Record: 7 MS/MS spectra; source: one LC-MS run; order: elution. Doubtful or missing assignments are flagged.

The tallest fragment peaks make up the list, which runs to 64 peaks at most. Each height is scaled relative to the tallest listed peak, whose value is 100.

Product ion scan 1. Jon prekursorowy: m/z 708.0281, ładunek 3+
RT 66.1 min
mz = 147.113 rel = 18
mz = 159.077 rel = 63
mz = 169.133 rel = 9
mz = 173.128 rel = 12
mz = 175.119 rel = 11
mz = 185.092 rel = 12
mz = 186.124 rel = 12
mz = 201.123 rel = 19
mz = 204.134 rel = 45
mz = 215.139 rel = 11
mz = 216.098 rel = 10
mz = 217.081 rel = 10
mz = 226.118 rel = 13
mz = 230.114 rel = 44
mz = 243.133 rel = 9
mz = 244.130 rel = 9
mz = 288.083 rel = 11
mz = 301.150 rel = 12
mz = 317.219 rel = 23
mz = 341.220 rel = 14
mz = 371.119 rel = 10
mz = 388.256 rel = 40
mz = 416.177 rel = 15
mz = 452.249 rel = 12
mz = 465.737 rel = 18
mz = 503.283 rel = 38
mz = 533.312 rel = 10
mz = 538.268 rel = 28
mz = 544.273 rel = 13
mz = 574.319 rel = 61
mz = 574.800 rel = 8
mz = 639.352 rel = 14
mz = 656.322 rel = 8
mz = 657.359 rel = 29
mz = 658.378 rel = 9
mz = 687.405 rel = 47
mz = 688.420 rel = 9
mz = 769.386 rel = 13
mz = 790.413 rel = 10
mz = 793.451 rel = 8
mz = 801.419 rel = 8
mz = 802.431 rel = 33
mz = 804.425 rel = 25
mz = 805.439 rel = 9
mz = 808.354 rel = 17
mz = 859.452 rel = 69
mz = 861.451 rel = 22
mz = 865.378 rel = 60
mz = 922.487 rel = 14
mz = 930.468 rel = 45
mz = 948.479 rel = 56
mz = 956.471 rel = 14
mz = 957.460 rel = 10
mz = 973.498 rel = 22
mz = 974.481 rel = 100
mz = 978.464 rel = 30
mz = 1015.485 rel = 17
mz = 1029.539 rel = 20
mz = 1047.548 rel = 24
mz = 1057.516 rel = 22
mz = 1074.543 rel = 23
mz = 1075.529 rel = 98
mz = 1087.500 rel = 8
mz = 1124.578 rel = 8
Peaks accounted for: 147.113 -> y1; 159.077 -> b2; 173.128 -> int VT-CO; 186.124 -> y2-H2O; 201.123 -> int VT; 204.134 -> y2; 217.081 -> int TN[Deamidated]; 230.114 -> b3; 244.130 -> int DK; 288.083 -> int N[Deamidated]GD; 301.150 -> b4; 317.219 -> y3; 388.256 -> y4; 416.177 -> b5; 465.737 -> b10-H2O++; 503.283 -> y5; 538.268 -> y11++; 544.273 -> b6; 574.319 -> y6; 574.800 -> b12++; 639.352 -> b7-H2O; 657.359 -> b7; 687.405 -> y7; 802.431 -> y8; 804.425 -> b8; 859.452 -> y9; 861.451 -> b9; 930.468 -> b10-H2O; 948.479 -> b10; 956.471 -> y10-H2O; 957.460 -> y10-NH3; 973.498 -> y20-H2O++; 974.481 -> y10; 1029.539 -> b11-H2O; 1047.548 -> b11; 1057.516 -> y11-H2O; 1075.529 -> y11
Leading candidate: TGAADKLFGSVTN[Deamidated]GDLADALGK
Confidence: 0.98
Formula: C91H148N24O34
Calculated monoisotopic mass: 2121.0590 Da
Precursor mass error: +1.6 ppm

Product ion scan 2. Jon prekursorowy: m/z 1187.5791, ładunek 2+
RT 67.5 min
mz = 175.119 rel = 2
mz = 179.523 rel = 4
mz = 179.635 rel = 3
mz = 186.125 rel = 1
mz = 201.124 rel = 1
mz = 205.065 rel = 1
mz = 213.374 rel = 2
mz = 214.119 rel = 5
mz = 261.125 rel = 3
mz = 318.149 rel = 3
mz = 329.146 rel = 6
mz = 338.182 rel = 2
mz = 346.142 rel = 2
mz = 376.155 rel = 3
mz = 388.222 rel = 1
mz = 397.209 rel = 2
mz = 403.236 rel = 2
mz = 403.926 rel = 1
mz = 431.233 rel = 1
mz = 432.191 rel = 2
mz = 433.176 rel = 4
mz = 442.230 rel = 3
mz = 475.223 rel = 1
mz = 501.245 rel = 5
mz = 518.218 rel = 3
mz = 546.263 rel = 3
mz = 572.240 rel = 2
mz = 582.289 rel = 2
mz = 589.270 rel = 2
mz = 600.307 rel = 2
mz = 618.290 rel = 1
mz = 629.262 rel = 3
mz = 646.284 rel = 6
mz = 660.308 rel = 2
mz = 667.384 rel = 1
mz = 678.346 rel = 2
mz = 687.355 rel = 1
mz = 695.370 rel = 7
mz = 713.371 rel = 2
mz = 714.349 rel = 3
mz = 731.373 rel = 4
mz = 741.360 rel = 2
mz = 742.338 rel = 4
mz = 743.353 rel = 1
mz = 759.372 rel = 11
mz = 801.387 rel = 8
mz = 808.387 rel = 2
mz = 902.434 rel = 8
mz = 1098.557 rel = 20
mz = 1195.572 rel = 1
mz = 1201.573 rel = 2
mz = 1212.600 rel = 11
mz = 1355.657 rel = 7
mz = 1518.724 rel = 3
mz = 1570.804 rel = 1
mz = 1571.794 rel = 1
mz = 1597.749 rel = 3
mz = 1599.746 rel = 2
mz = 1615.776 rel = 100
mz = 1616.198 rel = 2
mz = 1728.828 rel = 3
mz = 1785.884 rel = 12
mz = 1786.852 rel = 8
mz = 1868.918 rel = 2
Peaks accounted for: 175.119 -> y1; 186.125 -> a2; 201.124 -> int VT; 205.065 -> int M[Oxidation]G; 214.119 -> b2; 261.125 -> int LM[Oxidation]; 318.149 -> int LM[Oxidation]G; 329.146 -> b3; 338.182 -> y2; 376.155 -> int DLM[Oxidation]; 431.233 -> int LM[Oxidation]GL; 433.176 -> int DLM[Oxidation]G; 442.230 -> b4; 475.223 -> int VDLM[Oxidation]; 501.245 -> y3; 572.240 -> b5-NH3; 582.289 -> b6-CH4SO; 589.270 -> b5; 600.307 -> y4; 618.290 -> a6; 629.262 -> b6-NH3; 646.284 -> b6; 687.355 -> y5; 695.370 -> b7-CH4SO; 714.349 -> int PYE[Methyl]NPV; 731.373 -> a7; 741.360 -> b7-H2O; 742.338 -> b7-NH3; 759.372 -> b7; 801.387 -> y7; 808.387 -> y14++; 902.434 -> y8; 1098.557 -> y10; 1195.572 -> y11-NH3; 1212.600 -> y11; 1355.657 -> y12; 1518.724 -> y13; 1597.749 -> y14-H2O; 1615.776 -> y14; 1785.884 -> y16; 1868.918 -> y17-CH4SO
Leading candidate: NVDLM[Oxidation]GLPYE[Methyl]NPVTGGSVYYR
Confidence: 0.90
Formula: C106H160N26O34S
Calculated monoisotopic mass: 2373.1311 Da
Precursor mass error: +5.3 ppm

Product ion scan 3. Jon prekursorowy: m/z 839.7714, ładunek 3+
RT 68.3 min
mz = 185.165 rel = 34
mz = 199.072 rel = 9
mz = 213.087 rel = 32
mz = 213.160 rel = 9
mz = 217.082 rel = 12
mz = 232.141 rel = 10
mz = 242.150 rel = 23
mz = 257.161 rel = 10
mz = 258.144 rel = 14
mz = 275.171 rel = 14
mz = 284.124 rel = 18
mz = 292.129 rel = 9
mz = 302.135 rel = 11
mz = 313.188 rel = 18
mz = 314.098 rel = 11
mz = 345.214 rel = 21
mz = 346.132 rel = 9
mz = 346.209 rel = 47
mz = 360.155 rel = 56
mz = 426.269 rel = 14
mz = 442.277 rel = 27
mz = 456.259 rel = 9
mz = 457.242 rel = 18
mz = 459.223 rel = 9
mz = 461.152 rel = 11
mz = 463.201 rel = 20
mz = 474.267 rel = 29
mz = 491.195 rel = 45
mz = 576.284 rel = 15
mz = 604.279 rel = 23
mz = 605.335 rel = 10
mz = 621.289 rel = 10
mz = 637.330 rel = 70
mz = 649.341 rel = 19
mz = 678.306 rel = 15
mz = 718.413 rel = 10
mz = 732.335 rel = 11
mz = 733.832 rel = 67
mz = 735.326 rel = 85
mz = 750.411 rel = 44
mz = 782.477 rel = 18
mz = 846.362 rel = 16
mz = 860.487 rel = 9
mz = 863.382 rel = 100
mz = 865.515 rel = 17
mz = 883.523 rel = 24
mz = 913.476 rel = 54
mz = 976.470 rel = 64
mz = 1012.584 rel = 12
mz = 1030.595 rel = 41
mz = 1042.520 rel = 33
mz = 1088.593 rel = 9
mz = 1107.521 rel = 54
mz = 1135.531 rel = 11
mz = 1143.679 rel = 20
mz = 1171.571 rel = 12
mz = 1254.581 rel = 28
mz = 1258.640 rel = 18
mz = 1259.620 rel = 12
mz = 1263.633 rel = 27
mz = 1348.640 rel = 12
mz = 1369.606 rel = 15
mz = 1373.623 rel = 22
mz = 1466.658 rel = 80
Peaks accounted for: 242.150 -> b3; 257.161 -> y2-H2O; 258.144 -> y2-NH3; 275.171 -> y2; 313.188 -> b4; 346.209 -> y3; 426.269 -> b5; 456.259 -> y4-H2O; 457.242 -> y7++; 461.152 -> int DSEE; 474.267 -> y4; 621.289 -> y10-NH3++; 637.330 -> y5; 678.306 -> y11-H2O++; 750.411 -> y6; 782.477 -> b8; 865.515 -> b9-H2O; 883.523 -> b9; 913.476 -> y7; 1012.584 -> b10-H2O; 1030.595 -> b10; 1042.520 -> y8; 1143.679 -> b11; 1171.571 -> y9; 1373.623 -> y11
Leading candidate: AVAALKDLTFIDSEEYLYQAQK as its M+1 isotope
Confidence: 0.99
Formula: C115H178N26O37
Calculated monoisotopic mass: 2515.2846 Da

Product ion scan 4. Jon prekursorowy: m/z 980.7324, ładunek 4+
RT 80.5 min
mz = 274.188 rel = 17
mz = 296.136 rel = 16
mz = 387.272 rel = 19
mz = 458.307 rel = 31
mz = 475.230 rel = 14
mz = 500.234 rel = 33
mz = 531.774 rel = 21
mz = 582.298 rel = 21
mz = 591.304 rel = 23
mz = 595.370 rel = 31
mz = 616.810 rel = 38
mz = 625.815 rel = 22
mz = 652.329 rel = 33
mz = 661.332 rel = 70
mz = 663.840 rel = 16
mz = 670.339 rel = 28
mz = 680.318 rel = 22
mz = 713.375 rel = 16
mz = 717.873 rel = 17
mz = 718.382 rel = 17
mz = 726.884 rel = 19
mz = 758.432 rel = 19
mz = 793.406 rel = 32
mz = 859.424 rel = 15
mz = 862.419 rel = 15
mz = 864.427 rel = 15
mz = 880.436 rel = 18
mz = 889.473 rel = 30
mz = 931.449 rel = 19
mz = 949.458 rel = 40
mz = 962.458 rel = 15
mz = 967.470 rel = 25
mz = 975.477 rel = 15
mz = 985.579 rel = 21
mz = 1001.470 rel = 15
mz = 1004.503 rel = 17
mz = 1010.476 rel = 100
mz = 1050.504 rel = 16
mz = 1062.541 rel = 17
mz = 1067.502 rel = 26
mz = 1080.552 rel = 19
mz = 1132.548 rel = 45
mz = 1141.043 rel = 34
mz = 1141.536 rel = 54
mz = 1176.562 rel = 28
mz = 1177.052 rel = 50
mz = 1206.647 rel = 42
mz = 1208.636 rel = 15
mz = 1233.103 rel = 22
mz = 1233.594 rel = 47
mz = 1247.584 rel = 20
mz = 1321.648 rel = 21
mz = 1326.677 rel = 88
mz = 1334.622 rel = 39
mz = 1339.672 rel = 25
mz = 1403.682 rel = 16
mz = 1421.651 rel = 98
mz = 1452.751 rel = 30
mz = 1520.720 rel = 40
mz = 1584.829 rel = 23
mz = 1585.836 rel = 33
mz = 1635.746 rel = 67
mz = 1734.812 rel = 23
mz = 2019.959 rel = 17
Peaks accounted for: 274.188 -> y2; 296.136 -> b3; 387.272 -> y3; 458.307 -> y4; 475.230 -> b10-H2O++; 500.234 -> int PSTVD; 531.774 -> b11-H2O++; 582.298 -> b12-H2O++; 591.304 -> b12++; 595.370 -> y5; 625.815 -> b13-H2O++; 652.329 -> a7; 661.332 -> b14-H2O++; 670.339 -> b14++; 680.318 -> b7; 717.873 -> b15-H2O++; 726.884 -> b15++; 758.432 -> y6; 793.406 -> b8; 862.419 -> b9-H2O; 880.436 -> b9; 889.473 -> y7; 949.458 -> b10-H2O; 967.470 -> b10; 1001.470 -> y18-H2O++; 1004.503 -> y8; 1010.476 -> y18++; 1062.541 -> b11-H2O; 1080.552 -> b11; 1132.548 -> y9; 1141.536 -> y20++; 1177.052 -> y21++; 1233.594 -> y22++; 1247.584 -> y10; 1321.648 -> b14-H2O; 1334.622 -> y11; 1339.672 -> b14; 1421.651 -> y12; 1452.751 -> b15; 1520.720 -> y13; 1635.746 -> y14; 1734.812 -> y15; 2019.959 -> y18
Leading candidate: SAHPMGVLSSLTSALIAFN[Deamidated]PSTVDVSSDQDMYHAIVR as its M+2 isotope
Confidence: 0.55
Competing matches: SAHPMGVLSSLTSALIAFNPSTVDVSSDQDMYHAIVR as its M+3 isotope (0.35)

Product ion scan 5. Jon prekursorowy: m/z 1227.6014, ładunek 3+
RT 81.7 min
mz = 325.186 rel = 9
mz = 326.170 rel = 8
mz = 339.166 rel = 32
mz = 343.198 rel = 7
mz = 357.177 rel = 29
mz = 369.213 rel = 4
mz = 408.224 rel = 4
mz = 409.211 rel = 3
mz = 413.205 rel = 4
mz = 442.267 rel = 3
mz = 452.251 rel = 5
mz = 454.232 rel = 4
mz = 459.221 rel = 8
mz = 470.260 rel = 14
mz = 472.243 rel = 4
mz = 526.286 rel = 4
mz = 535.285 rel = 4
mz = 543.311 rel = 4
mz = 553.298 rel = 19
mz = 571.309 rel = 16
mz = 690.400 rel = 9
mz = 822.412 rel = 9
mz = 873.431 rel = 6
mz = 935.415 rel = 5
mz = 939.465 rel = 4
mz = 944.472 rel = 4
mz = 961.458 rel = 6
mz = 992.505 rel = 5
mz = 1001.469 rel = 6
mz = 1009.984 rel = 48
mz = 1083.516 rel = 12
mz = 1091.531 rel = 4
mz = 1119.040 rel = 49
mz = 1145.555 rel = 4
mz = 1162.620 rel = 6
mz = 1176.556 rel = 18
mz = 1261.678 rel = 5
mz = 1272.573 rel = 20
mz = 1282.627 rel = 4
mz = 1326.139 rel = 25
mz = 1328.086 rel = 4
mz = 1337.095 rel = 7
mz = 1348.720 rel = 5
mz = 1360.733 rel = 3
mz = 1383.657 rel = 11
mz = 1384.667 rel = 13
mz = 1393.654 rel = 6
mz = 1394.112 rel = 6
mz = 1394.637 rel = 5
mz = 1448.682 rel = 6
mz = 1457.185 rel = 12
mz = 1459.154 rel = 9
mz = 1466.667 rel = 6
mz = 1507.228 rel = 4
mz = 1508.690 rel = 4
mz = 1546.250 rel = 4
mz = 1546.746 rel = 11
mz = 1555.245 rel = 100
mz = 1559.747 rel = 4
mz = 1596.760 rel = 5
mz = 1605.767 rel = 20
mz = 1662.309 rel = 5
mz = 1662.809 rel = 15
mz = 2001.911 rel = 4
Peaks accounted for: 325.186 -> int QLT-H2O; 326.170 -> int PVE; 339.166 -> b3-H2O; 343.198 -> int QLT; 357.177 -> b3; 442.267 -> a4; 452.251 -> b4-H2O; 459.221 -> int PVFD; 470.260 -> b4; 543.311 -> a5; 553.298 -> b5-H2O; 571.309 -> b5; 939.465 -> y8; 961.458 -> y16++; 1001.469 -> y17-NH3++; 1009.984 -> y17++; 1083.516 -> y18++; 1119.040 -> y19++; 1176.556 -> y20++; 1282.627 -> y22++; 1326.139 -> y23++; 1383.657 -> y24++; 1448.682 -> y25-NH3++; 1457.185 -> y25++; 1546.250 -> y27-H2O++; 1546.746 -> y27-NH3++; 1555.245 -> y27++; 1596.760 -> y13; 1605.767 -> y28++; 1662.309 -> y29++; 1662.809 -> y29++ isotope; 2001.911 -> y17-NH3
Leading candidate: EVQLTPVFDSLVDAFPPVENEEERFMSLANTR as its M+1 isotope
Confidence: 0.90
Formula: C163H251N41O54S
Calculated monoisotopic mass: 3678.7876 Da

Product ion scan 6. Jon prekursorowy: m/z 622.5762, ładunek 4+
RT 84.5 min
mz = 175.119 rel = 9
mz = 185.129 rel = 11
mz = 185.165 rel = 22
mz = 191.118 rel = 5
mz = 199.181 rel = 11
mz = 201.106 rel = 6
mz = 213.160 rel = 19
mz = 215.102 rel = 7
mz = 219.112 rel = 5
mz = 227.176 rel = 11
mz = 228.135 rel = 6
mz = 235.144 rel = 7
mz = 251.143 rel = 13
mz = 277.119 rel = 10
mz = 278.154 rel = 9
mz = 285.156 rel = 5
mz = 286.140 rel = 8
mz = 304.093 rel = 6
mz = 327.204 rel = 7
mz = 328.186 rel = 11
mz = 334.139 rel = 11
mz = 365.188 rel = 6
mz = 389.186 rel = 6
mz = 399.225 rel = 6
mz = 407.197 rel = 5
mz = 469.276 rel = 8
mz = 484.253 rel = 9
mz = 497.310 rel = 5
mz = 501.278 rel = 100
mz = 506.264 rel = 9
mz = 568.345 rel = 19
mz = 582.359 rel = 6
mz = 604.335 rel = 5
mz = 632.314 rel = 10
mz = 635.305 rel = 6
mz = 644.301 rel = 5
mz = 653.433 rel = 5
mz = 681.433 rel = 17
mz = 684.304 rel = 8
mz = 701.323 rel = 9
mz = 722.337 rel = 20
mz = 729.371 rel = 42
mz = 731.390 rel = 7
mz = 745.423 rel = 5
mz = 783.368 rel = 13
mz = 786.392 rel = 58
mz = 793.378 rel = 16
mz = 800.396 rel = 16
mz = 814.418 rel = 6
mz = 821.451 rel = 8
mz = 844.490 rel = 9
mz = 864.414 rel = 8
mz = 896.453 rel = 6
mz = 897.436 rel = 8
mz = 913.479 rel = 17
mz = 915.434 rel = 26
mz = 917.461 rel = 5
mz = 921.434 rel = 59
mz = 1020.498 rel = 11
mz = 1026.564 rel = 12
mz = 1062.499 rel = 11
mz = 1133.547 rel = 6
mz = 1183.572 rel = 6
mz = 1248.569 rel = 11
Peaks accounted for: 175.119 -> y1; 185.165 -> a2; 191.118 -> int AF-CO; 199.181 -> int LL-CO; 213.160 -> b2; 215.102 -> int VD; 219.112 -> int AF; 227.176 -> int LL; 228.135 -> int LN; 251.143 -> y4++; 277.119 -> int FE; 286.140 -> int VDA; 327.204 -> b3; 328.186 -> int LVD; 334.139 -> int DAF; 365.188 -> y6++; 399.225 -> int LVDA; 484.253 -> y4-NH3; 501.278 -> y4; 632.314 -> y5; 644.301 -> b6; 684.304 -> b7-NH3; 701.323 -> b7; 729.371 -> y6; 783.368 -> b8-NH3; 786.392 -> y7; 800.396 -> b8; 896.453 -> b9-NH3; 913.479 -> b9; 915.434 -> y8; 1026.564 -> b10; 1062.499 -> y9; 1133.547 -> y10; 1248.569 -> y11
Leading candidate: VLNMADGVLLLVDAFEGPMPQTR as its M+1 isotope
Confidence: 0.99
Formula: C110H180N28O33S2
Calculated monoisotopic mass: 2485.2709 Da

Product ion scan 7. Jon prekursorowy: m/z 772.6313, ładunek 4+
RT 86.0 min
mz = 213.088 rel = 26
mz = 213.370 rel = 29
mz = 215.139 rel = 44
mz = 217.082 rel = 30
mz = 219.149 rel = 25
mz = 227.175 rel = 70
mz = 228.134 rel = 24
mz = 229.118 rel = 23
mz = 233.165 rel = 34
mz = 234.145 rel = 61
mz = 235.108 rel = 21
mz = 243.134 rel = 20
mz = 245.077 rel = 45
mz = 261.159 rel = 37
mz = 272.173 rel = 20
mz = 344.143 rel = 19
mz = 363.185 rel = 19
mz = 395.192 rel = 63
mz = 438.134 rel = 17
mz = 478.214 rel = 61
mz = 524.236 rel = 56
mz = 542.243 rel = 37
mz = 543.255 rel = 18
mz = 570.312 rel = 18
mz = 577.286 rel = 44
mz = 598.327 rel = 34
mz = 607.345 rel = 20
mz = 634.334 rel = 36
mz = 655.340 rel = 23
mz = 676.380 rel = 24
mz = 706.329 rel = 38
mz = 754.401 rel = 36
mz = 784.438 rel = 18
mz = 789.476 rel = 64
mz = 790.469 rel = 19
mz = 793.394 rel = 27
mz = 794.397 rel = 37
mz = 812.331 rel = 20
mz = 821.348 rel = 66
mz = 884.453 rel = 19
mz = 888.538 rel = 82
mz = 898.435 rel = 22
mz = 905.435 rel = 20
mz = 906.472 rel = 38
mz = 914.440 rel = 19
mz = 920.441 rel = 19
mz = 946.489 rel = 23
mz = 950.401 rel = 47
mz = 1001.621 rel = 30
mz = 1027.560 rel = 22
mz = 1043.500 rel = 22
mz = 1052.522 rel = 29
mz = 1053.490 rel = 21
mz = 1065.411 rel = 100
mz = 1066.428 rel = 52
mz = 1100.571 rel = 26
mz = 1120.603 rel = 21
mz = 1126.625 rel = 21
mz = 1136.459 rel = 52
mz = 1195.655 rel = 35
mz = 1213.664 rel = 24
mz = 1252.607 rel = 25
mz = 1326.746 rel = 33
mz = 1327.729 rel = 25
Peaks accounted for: 227.175 -> b2; 234.145 -> y2; 344.143 -> int VDE; 363.185 -> y3; 478.214 -> y4; 570.312 -> b5; 577.286 -> y5; 598.327 -> b11-H2O++; 607.345 -> b11++; 706.329 -> y6; 784.438 -> b7; 821.348 -> y7; 950.401 -> y8; 1027.560 -> b9; 1065.411 -> y9; 1126.625 -> b10; 1136.459 -> y10; 1195.655 -> b11-H2O; 1213.664 -> b11; 1326.746 -> b12
Leading candidate: IIVDEITKDVSLFITDFADEDEVDESK as its M+2 isotope
Confidence: 0.99
Formula: C136H213N29O52
Calculated monoisotopic mass: 3084.4914 Da

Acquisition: The sample analysed here came from Maribacter sp. MAR_2009_72. Sample details: strain: MAR_2009_72 (DSM 29384); material: cells; medium: HaHa_100V with 0.3 g/L casamino acids; treatment: galactose; dose: 2 g/L; time: harvest at OD600 0.25. Digestion enzyme: trypsin. MS instrument: Q Exactive HF | fragmentation: HCD.